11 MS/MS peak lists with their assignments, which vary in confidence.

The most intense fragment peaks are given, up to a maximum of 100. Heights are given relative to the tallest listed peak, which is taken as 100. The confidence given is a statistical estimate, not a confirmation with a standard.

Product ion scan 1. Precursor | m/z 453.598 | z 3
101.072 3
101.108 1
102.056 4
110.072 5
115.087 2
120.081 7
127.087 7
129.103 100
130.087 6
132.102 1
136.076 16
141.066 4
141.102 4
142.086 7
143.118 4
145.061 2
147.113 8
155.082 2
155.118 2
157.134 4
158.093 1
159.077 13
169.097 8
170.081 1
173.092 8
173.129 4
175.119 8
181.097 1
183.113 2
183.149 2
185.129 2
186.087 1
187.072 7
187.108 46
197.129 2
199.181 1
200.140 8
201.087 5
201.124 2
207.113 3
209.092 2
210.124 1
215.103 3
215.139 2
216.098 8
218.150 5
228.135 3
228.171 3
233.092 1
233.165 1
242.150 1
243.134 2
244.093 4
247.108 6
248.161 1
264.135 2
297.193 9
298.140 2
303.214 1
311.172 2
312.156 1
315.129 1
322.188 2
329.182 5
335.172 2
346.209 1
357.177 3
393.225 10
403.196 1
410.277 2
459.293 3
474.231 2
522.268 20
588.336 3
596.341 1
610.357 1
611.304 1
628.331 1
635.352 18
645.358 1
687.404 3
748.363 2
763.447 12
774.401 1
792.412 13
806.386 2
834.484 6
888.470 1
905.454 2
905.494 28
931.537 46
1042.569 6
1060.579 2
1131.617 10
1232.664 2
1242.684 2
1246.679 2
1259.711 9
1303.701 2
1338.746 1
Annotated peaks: no ion series assigned
Candidates, best first: no peptide assigned

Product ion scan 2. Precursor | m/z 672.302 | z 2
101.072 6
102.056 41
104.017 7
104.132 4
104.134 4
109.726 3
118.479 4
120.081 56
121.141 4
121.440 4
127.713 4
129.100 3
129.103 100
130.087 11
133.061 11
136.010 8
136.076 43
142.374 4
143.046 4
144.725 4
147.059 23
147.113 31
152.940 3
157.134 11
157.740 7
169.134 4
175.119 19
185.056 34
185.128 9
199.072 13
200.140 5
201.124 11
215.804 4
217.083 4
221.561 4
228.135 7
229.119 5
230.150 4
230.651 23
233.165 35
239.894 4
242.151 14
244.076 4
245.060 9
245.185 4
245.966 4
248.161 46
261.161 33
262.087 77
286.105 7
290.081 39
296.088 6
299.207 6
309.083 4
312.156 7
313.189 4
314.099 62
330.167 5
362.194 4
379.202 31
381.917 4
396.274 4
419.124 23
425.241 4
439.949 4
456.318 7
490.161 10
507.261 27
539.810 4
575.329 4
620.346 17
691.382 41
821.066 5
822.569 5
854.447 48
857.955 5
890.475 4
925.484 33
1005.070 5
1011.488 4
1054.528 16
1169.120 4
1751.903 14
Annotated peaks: no ion series assigned
Candidates, best first: not identified

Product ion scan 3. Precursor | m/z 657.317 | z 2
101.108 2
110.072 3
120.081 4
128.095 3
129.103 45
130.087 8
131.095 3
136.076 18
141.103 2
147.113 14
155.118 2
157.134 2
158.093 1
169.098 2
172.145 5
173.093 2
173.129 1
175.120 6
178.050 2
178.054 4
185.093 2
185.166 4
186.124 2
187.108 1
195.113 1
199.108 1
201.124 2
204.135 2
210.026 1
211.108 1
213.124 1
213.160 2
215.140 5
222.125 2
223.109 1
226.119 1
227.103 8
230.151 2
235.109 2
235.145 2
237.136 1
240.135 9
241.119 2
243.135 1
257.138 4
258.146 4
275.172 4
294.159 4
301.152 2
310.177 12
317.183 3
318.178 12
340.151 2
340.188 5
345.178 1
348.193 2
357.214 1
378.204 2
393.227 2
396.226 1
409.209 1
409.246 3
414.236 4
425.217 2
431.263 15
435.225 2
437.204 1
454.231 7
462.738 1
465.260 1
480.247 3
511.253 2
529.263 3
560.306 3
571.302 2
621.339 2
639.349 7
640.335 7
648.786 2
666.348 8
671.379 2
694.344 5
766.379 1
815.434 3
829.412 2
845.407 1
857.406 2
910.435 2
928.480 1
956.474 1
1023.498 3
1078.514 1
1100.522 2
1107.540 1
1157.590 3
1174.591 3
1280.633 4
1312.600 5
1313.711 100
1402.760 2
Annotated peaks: no ion series assigned
Candidates, best first: no reliable match

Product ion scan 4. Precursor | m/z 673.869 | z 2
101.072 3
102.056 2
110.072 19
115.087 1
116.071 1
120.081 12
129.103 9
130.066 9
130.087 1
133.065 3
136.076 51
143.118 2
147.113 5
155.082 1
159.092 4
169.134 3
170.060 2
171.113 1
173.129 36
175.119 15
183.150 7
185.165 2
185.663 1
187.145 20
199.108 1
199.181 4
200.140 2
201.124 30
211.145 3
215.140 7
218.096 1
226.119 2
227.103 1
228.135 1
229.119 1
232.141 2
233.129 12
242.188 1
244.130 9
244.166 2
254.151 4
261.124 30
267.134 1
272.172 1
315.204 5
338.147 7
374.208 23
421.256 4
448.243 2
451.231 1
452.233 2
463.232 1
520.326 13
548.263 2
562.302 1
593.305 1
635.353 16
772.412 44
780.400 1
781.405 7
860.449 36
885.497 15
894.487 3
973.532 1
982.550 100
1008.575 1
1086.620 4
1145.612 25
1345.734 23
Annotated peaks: 175.119: y1, 860.449: y8, 973.532: y9, 1086.620: y10, 261.124: b2, 374.208: b3, 233.129: a2, 102.056: imm. E, 136.076: imm. Y
Candidates, best first:
#1 PYLIPTSALESR, tentative, 45%

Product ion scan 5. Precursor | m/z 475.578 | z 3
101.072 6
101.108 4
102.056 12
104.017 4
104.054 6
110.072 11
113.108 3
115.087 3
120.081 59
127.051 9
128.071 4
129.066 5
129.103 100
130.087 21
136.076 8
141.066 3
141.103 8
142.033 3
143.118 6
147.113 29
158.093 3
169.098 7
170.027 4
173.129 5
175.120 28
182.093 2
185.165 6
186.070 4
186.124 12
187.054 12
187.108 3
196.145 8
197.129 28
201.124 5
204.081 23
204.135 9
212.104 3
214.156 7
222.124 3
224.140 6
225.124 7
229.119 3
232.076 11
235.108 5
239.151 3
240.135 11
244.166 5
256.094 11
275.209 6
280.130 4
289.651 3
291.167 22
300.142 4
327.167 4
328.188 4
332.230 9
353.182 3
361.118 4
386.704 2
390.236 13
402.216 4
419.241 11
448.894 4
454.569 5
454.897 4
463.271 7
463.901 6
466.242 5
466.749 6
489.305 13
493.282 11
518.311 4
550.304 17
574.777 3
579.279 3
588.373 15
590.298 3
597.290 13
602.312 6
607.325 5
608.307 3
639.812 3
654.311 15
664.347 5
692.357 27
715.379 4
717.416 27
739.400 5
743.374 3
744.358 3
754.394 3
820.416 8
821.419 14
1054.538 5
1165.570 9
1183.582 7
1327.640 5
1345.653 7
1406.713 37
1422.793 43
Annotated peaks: 147.113: y1, 332.230: y2, 463.271: y3, 550.304: y4, 664.347: y5, 1054.538: y8, 1183.582: y9, 639.812: b10++, 129.103: y1-H2O, 130.087: y1-NH3, 1165.570: y9-H2O, 224.140: b2-H2O, 225.124: b2-NH3, 353.182: b3-H2O, 597.290: b5-NH3, 743.374: b6-H2O, 744.358: b6-NH3, 101.072: a1, 214.156: a2, 101.108: imm. K, 102.056: imm. E, 104.054: imm. M, 120.081: imm. F
Candidates, best first:
#1 QLEKDFNSMK(+57.02)K, tentative, 55%
#2 QLEKDFNSM(+57.02)KK, doubtful, 10%

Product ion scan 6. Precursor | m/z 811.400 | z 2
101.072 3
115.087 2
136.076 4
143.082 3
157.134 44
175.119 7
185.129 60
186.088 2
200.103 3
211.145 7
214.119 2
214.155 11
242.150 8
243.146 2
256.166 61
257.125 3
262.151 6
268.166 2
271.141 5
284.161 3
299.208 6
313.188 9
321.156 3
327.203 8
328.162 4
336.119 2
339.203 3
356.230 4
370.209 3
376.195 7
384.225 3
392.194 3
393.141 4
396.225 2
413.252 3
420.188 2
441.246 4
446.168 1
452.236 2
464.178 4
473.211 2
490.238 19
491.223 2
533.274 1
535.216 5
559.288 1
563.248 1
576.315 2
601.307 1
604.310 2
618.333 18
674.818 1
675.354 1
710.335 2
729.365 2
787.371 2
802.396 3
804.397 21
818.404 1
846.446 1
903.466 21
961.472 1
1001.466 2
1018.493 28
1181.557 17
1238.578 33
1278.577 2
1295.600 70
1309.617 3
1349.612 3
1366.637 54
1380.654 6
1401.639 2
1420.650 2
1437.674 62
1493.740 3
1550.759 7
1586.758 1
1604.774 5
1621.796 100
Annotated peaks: 175.119: y1, 262.151: y2, 376.195: y3, 490.238: y4, 618.333: y5, 804.397: y6, 903.466: y7, 452.236: y7++, 1018.493: y8, 1181.557: y9, 1238.578: y10, 1295.600: y11, 1366.637: y12, 1437.674: y13, 1550.759: y14, 185.129: b2, 256.166: b3, 327.203: b4, 384.225: b5, 441.246: b6, 604.310: b7, 818.404: b9, 473.211: y4-NH3, 601.307: y5-NH3, 787.371: y6-NH3, 1001.466: y8-NH3, 1278.577: y11-NH3, 1349.612: y12-NH3, 674.818: y12-H2O++, 1420.650: y13-NH3, 710.335: y13-H2O++, 157.134: a2, 299.208: a4, 356.230: a5, 413.252: a6, 576.315: a7, 802.396: precursor-H2O++, 1621.796: precursor, 115.087: internal AA-CO, 143.082: internal AA, 186.088: internal AGG, 200.103: internal AAG, 243.146: internal KN, 257.125: internal AAGG, 313.188: internal LAAG, 336.119: internal GYD, 393.141: internal GGYD, 136.076: imm. Y
Candidates, best first:
#1 ALAAGGYDVE(+57.02)KNNSR, leaning, 75%

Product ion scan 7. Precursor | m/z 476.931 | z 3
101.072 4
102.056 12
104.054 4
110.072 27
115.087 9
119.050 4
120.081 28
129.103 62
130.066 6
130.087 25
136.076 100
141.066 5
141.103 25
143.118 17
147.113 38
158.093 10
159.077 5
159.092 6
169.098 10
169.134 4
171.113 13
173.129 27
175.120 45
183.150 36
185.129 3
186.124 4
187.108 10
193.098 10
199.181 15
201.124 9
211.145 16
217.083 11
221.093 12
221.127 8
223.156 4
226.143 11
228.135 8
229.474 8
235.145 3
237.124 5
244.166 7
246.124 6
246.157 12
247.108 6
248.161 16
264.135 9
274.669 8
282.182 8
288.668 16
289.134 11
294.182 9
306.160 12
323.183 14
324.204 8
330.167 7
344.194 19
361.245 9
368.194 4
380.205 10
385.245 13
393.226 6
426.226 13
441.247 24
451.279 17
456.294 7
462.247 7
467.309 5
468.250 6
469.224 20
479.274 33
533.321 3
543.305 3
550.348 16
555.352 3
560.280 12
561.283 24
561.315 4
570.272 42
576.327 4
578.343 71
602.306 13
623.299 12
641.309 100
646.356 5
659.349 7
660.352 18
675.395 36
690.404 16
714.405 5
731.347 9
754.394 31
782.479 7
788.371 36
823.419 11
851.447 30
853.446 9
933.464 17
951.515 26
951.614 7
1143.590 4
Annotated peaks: 175.120: y1, 306.160: y2, 469.224: y3, 570.272: y4, 641.309: y5, 754.394: y6, 851.447: y7, 426.226: y7++, 323.183: b2, 380.205: b3, 479.274: b4, 578.343: b5, 675.395: b6, 158.093: y1-NH3, 289.134: y2-NH3, 623.299: y5-H2O, 462.247: b4-NH3, 561.315: b5-NH3, 451.279: a4, 550.348: a5, 282.182: internal PLA, 104.054: imm. M, 110.072: imm. H, 136.076: imm. Y
Candidates, best first:
#1 KH(+57.02)GVVPLATYMR, tentative, 50%
#2 K(+57.02)HGVVPLATYMR, doubtful, 20%
#3 (+57.02)-KHGVVPLATYMR, doubtful, 20%

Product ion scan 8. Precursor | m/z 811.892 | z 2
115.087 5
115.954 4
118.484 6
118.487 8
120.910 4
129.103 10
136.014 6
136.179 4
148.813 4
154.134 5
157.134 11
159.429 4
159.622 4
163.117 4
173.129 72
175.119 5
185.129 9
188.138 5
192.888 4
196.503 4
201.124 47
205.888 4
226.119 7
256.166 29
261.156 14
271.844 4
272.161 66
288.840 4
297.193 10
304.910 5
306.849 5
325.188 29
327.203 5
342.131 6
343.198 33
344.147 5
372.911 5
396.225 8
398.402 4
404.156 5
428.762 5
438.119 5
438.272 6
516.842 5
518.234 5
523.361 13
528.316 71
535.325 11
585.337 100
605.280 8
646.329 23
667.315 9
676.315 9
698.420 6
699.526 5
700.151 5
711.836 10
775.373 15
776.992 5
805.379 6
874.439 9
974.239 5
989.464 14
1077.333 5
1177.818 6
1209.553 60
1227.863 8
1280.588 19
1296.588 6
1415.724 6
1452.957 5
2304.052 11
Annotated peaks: 175.119: y1, 518.234: y4, 646.329: y5, 775.373: y6, 874.439: y7, 989.464: y8, 1209.553: y10, 605.280: y10++, 1280.588: y11, 676.315: y12++, 711.836: y13++, 201.124: b2, 272.161: b3, 343.198: b4, 325.188: b4-H2O, 396.225: b5-H2O, 173.129: a2, 157.134: internal LA-CO, 185.129: internal LA, 256.166: internal LAA, 327.203: internal LAAA, 344.147: internal DVE
Candidates, best first:
#1 SLAAAGYDVEKNNS(+27.99)R, fairly confident, 85%
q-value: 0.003

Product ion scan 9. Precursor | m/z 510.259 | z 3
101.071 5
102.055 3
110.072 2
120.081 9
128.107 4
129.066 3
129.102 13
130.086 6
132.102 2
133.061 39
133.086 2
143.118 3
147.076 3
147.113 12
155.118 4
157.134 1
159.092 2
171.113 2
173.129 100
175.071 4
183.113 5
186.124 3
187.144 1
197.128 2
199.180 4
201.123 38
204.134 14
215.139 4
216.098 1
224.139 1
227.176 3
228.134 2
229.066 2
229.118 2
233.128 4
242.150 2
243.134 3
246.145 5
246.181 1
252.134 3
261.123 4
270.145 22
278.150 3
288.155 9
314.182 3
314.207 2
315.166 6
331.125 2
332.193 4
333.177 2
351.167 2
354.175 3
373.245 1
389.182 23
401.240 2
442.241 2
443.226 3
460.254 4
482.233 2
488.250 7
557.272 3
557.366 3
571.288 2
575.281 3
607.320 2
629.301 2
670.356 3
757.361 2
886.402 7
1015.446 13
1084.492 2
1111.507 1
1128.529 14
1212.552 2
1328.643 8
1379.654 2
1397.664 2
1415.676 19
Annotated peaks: no ion series assigned
Candidates, best first: unassigned

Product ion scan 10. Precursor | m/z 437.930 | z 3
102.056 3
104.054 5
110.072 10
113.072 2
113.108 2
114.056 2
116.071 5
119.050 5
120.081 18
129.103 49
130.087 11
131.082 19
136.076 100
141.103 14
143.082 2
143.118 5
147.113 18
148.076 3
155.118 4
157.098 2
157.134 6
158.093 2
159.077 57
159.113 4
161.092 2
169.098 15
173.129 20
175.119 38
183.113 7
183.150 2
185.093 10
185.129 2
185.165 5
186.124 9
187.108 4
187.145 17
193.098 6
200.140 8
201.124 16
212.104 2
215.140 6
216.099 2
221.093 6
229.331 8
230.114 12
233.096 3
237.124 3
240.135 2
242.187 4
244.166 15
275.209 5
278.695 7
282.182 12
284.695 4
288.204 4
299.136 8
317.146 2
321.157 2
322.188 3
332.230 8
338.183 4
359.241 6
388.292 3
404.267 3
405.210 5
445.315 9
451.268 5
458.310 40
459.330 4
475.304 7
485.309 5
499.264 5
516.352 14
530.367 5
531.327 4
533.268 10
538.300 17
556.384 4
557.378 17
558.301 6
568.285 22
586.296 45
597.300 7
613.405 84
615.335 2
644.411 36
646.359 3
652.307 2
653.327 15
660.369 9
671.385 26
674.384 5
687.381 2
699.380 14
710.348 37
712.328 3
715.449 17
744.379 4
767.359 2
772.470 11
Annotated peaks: 147.113: y1, 332.230: y2, 445.315: y3, 516.352: y4, 613.405: y5, 485.309: y9++, 499.264: b5, 586.296: b6, 699.380: b7, 129.103: y1-H2O, 130.087: y1-NH3, 568.285: b6-H2O, 102.056: a1, 558.301: a6, 671.385: a7, 282.182: internal LPA
Candidates, best first:
#1 ERGGVSLPALK(+57.02)K, leaning, 70%

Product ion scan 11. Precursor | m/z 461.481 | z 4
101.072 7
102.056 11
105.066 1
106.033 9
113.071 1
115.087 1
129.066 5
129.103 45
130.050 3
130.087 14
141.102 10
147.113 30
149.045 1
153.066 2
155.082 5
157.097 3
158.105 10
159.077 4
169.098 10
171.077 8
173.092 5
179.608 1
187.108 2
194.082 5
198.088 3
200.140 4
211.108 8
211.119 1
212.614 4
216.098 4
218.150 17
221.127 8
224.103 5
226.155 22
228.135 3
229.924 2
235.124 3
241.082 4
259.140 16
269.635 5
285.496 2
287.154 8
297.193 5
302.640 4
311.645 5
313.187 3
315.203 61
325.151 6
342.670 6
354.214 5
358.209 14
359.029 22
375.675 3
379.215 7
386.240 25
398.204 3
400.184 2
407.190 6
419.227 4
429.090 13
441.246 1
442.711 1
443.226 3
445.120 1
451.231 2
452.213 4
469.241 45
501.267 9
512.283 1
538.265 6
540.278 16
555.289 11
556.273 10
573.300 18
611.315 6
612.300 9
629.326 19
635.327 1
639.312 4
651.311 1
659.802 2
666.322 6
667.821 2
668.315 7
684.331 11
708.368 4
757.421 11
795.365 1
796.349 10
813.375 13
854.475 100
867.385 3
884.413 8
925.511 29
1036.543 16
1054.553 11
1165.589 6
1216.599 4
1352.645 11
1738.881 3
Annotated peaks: 147.113: y1, 218.150: y2, 315.203: y3, 158.105: y3++, 386.240: y4, 501.267: y5, 629.326: y6, 757.421: y7, 379.215: y7++, 854.475: y8, 285.496: y8+++, 925.511: y9, 1054.553: y10, 635.327: y12++, 129.066: b1, 216.098: b2, 129.103: y1-H2O, 130.087: y1-NH3, 200.140: y2-H2O, 297.193: y3-H2O, 611.315: y6-H2O, 612.300: y6-NH3, 419.227: y8-NH3++, 1036.543: y10-H2O, 1165.589: y11-NH3, 198.088: b2-H2O, 101.072: a1, 141.102: internal AP-CO, 169.098: internal AP, 226.155: internal PK, 228.135: internal VQ, 354.214: internal PKQ, 443.226: internal VQSQ, 469.241: internal PKQD, 540.278: internal PKQDA, 102.056: imm. E
Candidates, best first:
#1 (+57.02)-ASMVQSQEAPKQDAPAK, fairly confident, 90%
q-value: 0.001

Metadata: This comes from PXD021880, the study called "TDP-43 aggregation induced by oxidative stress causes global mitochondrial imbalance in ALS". Species: Mus musculus. Proteins were cut into peptides with trypsin. MS used: Q Exactive HF. Charge deconvolution was applied to those fragments whose charge was readable.